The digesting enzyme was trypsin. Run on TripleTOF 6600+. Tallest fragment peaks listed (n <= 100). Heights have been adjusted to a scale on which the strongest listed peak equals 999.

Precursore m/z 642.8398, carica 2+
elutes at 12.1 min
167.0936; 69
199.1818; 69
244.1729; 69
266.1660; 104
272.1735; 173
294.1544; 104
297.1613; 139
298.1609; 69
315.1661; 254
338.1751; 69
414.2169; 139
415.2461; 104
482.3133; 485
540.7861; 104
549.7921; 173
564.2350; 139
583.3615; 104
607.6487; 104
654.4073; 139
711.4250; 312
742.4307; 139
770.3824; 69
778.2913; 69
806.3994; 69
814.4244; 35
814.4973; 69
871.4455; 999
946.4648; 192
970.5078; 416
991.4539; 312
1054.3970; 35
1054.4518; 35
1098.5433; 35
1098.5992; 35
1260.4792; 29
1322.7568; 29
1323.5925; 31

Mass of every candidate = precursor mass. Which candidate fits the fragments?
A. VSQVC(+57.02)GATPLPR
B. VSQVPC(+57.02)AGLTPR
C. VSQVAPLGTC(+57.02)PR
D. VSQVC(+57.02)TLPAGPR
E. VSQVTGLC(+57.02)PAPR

A
For the b and y ions, the match counts are 8 for A, 5 for B, 5 for C, 6 for D and 6 for E.

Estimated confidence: confident, 99%
Marked peaks:
| m/z | ion |
|---|---|
| 272.17 | y2 |
| 297.16 | b3-H2O |
| 315.17 | b3 |
| 482.31 | y4 |
| 540.79 | y10-H2O^2 |
| 549.79 | y10^2 |
| 583.36 | y5 |
| 654.41 | y6 |
| 711.43 | y7 |
| 871.45 | y8 |
| 970.51 | y9 |
| 1098.60 | y10 |